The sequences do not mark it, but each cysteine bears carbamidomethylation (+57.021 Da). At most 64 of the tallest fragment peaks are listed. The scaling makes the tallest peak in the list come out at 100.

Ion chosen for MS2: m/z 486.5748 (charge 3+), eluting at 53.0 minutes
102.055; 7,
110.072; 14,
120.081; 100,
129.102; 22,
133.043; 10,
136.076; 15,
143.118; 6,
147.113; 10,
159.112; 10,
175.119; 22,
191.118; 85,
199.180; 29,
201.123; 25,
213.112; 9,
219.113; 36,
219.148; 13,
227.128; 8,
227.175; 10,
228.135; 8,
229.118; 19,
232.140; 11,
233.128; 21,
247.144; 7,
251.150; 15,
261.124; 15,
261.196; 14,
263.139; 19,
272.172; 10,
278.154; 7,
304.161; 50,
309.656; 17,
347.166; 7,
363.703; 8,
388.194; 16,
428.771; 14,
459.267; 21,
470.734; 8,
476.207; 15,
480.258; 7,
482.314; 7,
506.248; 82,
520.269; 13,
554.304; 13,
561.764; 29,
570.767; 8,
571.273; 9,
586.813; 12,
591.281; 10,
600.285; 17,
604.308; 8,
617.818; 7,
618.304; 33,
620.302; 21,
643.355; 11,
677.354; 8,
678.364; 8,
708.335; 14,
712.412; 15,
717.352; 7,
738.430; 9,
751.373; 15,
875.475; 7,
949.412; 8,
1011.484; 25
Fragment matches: 175.12 y(1) +R | 304.16 y(2) +E | 476.21 y(4) +GD | 604.31 y(5) +K | 751.37 y(6) +F | 1011.48 y(8) +PY | 506.25 y(8)(2+) | 570.77 y(9)(2+) +E | 620.30 y(10)(2+) +V | 219.11 b(2) +AF | 520.27 b(9)(2+) | 561.76 y(9)-H2O(2+) | 191.12 a(2) | 201.12 internal-VE-CO | 219.15 internal-FV-CO | 229.12 internal-VE | 233.13 internal-PY-CO | 247.14 internal-FV | 261.12 internal-PY | 708.34 internal-PYFKGD | 102.06 E immonium | 120.08 F immonium | 136.08 Y immonium | 571.27 y(9)(2+) M+1
Putative IDs:
1. AFVEPYFKGDER (99%)
Elemental formula: C68H96N16O20
Error: +2.7 ppm
Explained intensity: 57%
Bond coverage: 9 of 11
From protein: DNA endonuclease RBBP8 (RBBP8, Q99708)
Neutral mass: 1456.703 Da

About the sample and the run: The sample was taken from Homo sapiens. Experimental condition: strain: U2OS; treatment: hydroxyurea; time: 2 h; extract: His10-SUMO-2 conjugate purification (denaturing). enzyme=trypsin. Precursor fragmentation: HCD.